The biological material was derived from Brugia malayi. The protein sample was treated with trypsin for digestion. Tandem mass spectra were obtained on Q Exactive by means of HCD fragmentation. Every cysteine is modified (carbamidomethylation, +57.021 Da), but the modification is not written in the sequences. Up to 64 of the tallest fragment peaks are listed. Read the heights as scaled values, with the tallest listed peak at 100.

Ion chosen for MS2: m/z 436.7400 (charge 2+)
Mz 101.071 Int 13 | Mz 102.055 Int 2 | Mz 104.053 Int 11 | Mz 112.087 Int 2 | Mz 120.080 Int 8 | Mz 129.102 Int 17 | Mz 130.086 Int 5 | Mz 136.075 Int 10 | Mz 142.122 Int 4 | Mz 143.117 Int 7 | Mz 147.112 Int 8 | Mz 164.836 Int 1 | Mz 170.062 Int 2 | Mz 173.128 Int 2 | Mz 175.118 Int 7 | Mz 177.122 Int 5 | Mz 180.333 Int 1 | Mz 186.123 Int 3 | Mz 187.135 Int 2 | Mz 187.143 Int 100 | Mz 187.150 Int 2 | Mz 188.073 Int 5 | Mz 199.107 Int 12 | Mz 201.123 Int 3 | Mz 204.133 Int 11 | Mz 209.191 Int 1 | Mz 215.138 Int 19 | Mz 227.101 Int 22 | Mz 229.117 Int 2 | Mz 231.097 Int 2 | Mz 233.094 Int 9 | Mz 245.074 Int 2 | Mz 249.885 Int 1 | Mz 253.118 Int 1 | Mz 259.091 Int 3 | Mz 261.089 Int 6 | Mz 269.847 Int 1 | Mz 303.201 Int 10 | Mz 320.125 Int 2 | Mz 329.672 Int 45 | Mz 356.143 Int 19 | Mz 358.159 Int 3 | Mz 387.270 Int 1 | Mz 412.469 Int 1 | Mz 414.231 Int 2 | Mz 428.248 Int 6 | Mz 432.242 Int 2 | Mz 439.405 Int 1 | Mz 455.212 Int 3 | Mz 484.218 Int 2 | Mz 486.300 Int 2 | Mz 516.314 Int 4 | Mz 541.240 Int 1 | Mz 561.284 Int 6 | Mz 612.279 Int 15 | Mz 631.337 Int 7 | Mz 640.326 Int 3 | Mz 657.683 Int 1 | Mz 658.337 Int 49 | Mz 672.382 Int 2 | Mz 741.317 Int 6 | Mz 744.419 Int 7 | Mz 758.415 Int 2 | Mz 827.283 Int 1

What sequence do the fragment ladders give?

Precursor (2+) at m/z 436.7400: neutral mass 871.465 Da.

With water plus a proton (19.018) as the starting point, the y ladder from the C-terminus reads:
y1 147.112: +128.094 = K
y2 204.133: +57.021 = G
y3 303.201: +99.068 = V
y4 432.242: +129.041 = E
y5 561.284: +129.042 = E
y6 658.337: +97.053 = P
Remaining mass between the last y ion and MH+: 214.14 = maybe L/I + T; order not shown

From these steps alone: [gap 214.14]PEEVGK.

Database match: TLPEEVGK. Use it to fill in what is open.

TL accounts for the 214.14 gap (calc. 214.132).
Whole peptide: calculated 871.465 Da, measured 871.465.

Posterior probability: 99%
Peak identities:
187.143: a2
658.337: y6
329.672: y6(2+)
227.101: internal-PE
356.143: internal-PEE
215.138: b2
129.102: y1-18
199.107: internal-PE-28
204.133: y2
303.201: y3
147.112: y1
561.284: y5
130.086: y1-17
259.091: internal-EE
455.212: internal-PEEV
186.123: y2-18
201.123: internal-EV-28
358.159: internal-EEV
640.326: y6-18
432.242: y4
414.231: y4-18
102.055: E immonium
231.097: internal-EE-28
229.117: internal-EV